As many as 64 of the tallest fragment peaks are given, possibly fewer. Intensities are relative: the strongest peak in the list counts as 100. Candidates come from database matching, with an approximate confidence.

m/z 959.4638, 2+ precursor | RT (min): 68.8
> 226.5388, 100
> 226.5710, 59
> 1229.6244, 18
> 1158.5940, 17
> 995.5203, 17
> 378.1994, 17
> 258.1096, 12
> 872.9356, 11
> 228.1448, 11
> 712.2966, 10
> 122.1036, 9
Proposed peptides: {"STSIDNAAYGVNAYLSGSK": 0.60, "other": 0.40}
Peaks accounted for:
- 378.20: y_4
- 995.52: y_10
- 1158.59: y_11
- 1229.62: y_12
- 258.11: b_3-H2O

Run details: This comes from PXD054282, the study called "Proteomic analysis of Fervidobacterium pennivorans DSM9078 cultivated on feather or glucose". Source species: Fervidobacterium pennivorans DSM 9078. Digestion protease: trypsin. Spectra from Orbitrap Exploris 480.